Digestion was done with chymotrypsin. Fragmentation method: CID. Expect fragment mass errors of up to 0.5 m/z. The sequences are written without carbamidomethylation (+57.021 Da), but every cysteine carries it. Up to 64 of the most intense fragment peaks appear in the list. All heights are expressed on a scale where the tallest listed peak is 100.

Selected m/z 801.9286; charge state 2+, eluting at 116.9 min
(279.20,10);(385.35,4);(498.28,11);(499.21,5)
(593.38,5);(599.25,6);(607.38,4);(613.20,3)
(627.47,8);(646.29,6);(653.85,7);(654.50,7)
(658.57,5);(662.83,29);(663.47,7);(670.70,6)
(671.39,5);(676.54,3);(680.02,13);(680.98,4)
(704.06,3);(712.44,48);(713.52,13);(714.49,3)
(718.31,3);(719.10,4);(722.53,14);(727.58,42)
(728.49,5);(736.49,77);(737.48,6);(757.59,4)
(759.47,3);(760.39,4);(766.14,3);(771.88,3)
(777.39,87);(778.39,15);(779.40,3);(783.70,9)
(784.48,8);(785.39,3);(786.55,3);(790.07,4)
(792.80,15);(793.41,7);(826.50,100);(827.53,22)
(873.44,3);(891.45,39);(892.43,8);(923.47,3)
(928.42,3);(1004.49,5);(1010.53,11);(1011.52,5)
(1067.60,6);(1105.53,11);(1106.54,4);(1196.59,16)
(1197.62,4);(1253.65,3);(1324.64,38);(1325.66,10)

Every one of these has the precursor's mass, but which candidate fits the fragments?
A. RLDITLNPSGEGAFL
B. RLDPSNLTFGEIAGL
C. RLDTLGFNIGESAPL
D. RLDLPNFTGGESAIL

Choose A, RLDITLNPSGEGAFL. Matching b and y ions: 21 for A, 2 for B, 4 for C and 6 for D.

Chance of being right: 99%
Fragment ions: {"279.20": "y2", "593.38": "y6", "777.39": "y8", "891.45": "y9", "1004.49": "y10", "1105.53": "y11", "385.35": "b3", "498.28": "b4", "599.25": "b5", "712.44": "b6", "826.50": "b7", "923.47": "b8", "1010.53": "b9", "1067.60": "b10", "1196.59": "b11", "1253.65": "b12", "1324.64": "b13", "662.83": "b13^2", "736.49": "b14^2", "873.44": "y9-H2O", "792.80": "precursor-H2O^2", "713.52": "b6 13C", "778.39": "y8 13C", "827.53": "b7 13C", "892.43": "y9 13C", "1011.52": "b9 13C", "1106.54": "y11 13C", "1197.62": "b11 13C", "1325.66": "b13 13C"}